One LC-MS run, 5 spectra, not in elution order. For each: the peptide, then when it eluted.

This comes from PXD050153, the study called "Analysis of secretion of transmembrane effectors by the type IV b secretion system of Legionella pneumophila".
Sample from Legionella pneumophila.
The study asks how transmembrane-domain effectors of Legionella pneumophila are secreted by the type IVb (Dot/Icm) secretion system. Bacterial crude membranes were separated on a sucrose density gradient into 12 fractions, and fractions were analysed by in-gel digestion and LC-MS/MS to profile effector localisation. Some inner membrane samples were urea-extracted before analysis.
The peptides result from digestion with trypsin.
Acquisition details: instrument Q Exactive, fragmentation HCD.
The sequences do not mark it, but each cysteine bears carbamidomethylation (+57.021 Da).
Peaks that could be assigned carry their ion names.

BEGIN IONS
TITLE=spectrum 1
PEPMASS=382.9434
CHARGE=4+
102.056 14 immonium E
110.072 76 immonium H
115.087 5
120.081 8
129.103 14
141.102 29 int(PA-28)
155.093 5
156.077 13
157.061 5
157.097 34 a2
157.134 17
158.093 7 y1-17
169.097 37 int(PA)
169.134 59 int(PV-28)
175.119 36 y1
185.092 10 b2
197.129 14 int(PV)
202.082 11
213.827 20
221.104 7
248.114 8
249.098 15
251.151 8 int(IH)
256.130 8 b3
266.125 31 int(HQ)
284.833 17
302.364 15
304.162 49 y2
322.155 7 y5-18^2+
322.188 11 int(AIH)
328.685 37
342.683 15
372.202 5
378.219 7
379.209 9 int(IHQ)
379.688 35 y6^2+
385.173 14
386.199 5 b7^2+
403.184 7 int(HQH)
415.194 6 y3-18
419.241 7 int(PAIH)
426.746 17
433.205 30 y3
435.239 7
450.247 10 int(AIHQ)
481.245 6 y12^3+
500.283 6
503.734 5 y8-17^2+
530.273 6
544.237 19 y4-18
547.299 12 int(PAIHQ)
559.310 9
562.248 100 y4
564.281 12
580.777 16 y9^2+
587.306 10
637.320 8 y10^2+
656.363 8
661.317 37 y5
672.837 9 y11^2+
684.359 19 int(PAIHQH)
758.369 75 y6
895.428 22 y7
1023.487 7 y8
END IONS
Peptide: SPAIHQHPVEEER (confidence 0.99)
RT: 8.5 min

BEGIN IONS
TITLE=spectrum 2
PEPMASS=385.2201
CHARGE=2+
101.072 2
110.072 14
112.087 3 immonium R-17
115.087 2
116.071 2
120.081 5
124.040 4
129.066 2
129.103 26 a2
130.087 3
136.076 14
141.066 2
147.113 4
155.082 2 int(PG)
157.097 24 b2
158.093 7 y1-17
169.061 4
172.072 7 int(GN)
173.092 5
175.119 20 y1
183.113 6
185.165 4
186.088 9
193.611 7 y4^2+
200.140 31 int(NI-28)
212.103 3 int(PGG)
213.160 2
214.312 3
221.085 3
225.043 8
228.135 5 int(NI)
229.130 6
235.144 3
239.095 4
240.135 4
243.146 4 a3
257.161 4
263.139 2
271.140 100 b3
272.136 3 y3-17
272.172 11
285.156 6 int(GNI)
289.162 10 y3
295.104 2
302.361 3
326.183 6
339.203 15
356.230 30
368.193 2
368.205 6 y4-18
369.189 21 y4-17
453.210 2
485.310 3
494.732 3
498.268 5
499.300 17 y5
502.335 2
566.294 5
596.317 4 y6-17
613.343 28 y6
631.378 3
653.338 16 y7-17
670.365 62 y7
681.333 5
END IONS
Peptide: VGNIPGGR (confidence 0.99)
RT: 11.2 min

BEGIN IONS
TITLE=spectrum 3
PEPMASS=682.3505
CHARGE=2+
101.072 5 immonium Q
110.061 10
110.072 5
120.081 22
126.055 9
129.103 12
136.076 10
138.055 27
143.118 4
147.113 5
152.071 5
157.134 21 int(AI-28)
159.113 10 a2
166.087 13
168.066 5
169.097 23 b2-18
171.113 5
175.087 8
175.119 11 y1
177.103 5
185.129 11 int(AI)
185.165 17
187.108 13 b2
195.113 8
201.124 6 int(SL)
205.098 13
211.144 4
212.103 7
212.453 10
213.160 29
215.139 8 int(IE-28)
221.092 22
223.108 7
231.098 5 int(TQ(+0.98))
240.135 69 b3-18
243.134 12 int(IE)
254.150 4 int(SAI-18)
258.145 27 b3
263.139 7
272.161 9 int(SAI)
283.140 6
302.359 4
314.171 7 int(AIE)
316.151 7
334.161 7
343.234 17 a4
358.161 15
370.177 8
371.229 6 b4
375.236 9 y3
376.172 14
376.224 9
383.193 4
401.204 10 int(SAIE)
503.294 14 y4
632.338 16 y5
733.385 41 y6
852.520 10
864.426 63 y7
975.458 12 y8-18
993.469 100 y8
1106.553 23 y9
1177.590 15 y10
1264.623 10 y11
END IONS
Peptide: VSAIEMTQ(+0.98)QSLR (confidence 0.95)
RT: 30.0 min

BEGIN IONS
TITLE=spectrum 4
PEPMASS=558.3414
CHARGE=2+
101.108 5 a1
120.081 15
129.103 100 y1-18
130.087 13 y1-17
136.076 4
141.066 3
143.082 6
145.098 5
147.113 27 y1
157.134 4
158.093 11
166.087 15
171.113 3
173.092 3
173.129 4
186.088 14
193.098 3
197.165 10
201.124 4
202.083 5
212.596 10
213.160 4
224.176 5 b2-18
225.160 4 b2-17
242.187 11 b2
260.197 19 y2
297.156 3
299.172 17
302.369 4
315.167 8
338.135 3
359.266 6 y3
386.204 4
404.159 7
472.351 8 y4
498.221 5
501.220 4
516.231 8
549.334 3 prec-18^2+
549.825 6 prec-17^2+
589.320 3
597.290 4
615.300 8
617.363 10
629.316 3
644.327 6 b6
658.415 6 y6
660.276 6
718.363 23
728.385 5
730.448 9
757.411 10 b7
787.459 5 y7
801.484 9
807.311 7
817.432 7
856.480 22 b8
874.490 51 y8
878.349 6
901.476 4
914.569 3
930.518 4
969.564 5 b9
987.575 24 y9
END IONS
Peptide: KLSEADLVIK (confidence 0.99)
RT: 21.8 min

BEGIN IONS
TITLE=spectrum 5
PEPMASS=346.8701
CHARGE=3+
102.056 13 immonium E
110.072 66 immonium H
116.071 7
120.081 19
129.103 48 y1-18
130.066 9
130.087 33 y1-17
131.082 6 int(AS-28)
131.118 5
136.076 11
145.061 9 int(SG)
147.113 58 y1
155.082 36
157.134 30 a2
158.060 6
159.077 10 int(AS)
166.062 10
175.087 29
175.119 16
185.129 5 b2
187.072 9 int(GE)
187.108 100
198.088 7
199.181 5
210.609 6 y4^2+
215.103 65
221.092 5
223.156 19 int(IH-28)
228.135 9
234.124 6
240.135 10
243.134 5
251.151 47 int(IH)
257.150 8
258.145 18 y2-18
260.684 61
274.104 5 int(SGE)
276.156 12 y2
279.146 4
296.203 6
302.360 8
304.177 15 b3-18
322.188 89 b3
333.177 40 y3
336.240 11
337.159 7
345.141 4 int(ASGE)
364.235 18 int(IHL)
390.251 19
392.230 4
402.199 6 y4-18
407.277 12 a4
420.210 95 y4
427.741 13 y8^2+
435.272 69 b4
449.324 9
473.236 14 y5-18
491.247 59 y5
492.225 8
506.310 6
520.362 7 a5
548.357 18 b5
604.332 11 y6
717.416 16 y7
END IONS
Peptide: AIHLIASGEK (confidence 0.99)
RT: 16.0 min